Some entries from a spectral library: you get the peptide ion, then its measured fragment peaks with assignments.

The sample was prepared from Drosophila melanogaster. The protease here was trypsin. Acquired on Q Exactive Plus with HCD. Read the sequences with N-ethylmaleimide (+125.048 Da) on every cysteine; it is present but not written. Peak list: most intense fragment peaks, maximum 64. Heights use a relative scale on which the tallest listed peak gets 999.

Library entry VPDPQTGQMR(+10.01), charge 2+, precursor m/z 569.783
• 84.045 : 68 Imm-Q-NH3
• 84.082 : 92
• 86.097 : 308
• 90.095 : 88
• 98.061 : 166
• 101.071 : 67 Imm-Q
• 102.055 : 80
• 110.072 : 342
• 129.103 : 165
• 136.076 : 73
• 137.117 : 147
• 143.118 : 52
• 147.113 : 125
• 155.127 : 101
• 169.134 : 241 a2
• 185.092 : 128 int. PD-CO
• 185.128 : 149 y1
• 190.053 : 256
• 197.129 : 213 b2
• 213.087 : 470 int. PD
• 215.139 : 84
• 223.156 : 423
• 226.119 : 73 int. PQ
• 234.169 : 56
• 251.150 : 320
• 252.180 : 404
• 278.195 : 51
• 304.177 : 70
• 312.156 : 289 b3
• 413.707 : 67
• 414.207 : 848 y7++
• 462.767 : 70
• 471.720 : 104 y8++
• 479.752 : 99
• 501.248 : 115 y4
• 519.748 : 51
• 520.247 : 999 y9++
• 526.927 : 78
• 527.260 : 95
• 550.606 : 55
• 550.940 : 52
• 560.775 : 68 precursor-H2O++
• 599.952 : 58
• 602.296 : 146 y5
• 630.316 : 77
• 630.649 : 87
• 651.981 : 80
• 673.329 : 97
• 673.664 : 162
• 673.998 : 66
• 691.806 : 51
• 694.661 : 51
• 694.995 : 125
• 695.328 : 80
• 730.354 : 69 y6
• 789.868 : 63
• 819.387 : 90
• 823.399 : 62 b8
• 827.407 : 738 y7
• 887.395 : 162
• 890.425 : 546
• 942.434 : 245 y8
• 1003.510 : 106
• 1039.487 : 78 y9
Chance of being right: 0.99

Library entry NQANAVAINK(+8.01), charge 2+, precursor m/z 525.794
• 84.045 : 38 Imm-Q-NH3
• 84.081 : 23
• 86.097 : 326 Imm-L/I
• 87.056 : 104 a1
• 88.040 : 107
• 90.095 : 32
• 101.071 : 21 Imm-Q
• 102.055 : 63
• 110.072 : 44
• 115.051 : 19
• 129.102 : 38
• 132.077 : 202
• 137.104 : 19
• 137.117 : 75 y1-H2O
• 155.127 : 47 y1
• 169.061 : 21
• 181.097 : 47
• 184.072 : 20
• 185.128 : 43
• 187.071 : 123
• 203.118 : 42
• 209.056 : 37
• 209.092 : 78
• 225.124 : 19
• 226.082 : 138 b2-NH3
• 241.082 : 27
• 243.109 : 212 b2
• 254.150 : 41
• 256.164 : 21
• 259.093 : 19
• 269.170 : 105 y2
• 272.160 : 26
• 280.093 : 23
• 297.120 : 29 b3-NH3
• 300.156 : 35
• 314.146 : 59 b3
• 327.166 : 44
• 338.134 : 27
• 356.193 : 27 int. ANAV
• 370.208 : 27
• 375.192 : 52
• 375.692 : 999
• 382.254 : 47 y3
• 441.245 : 28
• 453.291 : 110 y4
• 459.766 : 27
• 471.255 : 43
• 475.739 : 25
• 482.284 : 24
• 499.761 : 22
• 500.256 : 20
• 507.269 : 21
• 508.275 : 50
• 508.770 : 43
• 552.359 : 49 y5
• 586.282 : 46
• 623.397 : 49 y6
• 653.324 : 104
• 717.894 : 20
• 737.440 : 92 y7
• 750.377 : 250
• 808.477 : 175 y8
• 818.357 : 22
• 946.521 : 40
Chance of being right: 0.99

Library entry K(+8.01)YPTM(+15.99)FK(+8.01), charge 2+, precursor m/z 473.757
• 70.066 : 75 Imm-P
• 71.926 : 22
• 72.082 : 67
• 74.061 : 32 Imm-T
• 84.045 : 40
• 84.082 : 58
• 86.097 : 139
• 90.095 : 402
• 102.056 : 47
• 104.053 : 96 Imm-M
• 108.119 : 40
• 110.072 : 60
• 120.081 : 53 Imm-F
• 129.103 : 174
• 130.087 : 27
• 136.076 : 76 Imm-Y
• 136.113 : 32
• 137.104 : 21
• 137.117 : 999 y1-H2O
• 147.113 : 72
• 155.127 : 40 y1
• 171.113 : 26
• 173.128 : 21
• 175.119 : 40
• 185.128 : 21
• 197.129 : 71
• 207.113 : 35
• 215.139 : 124
• 225.124 : 24
• 230.150 : 25
• 243.134 : 30
• 254.162 : 81
• 255.158 : 39
• 282.156 : 30
• 282.170 : 43 b2-H2O
• 283.154 : 21 b2-NH3
• 300.180 : 91 b2
• 310.176 : 54
• 324.170 : 53 y5++
• 346.143 : 22 int. PTM(+15.99)
• 354.163 : 56
• 356.165 : 24
• 410.706 : 33
• 432.746 : 25
• 441.182 : 18
• 441.757 : 50 precursor-CH4SO++
• 447.235 : 57
• 449.232 : 18 y3
• 464.745 : 69
• 466.221 : 380
• 550.278 : 28 y4
• 558.268 : 19
• 576.278 : 58
• 583.334 : 188 y5-CH4SO
• 622.268 : 21
• 629.323 : 31 y5-H2O
• 646.328 : 25
• 647.332 : 445 y5
• 678.303 : 19
• 707.319 : 117
• 712.337 : 18
• 717.451 : 81
• 746.398 : 57 y6-CH4SO
• 810.395 : 88 y6
Chance of being right: 0.99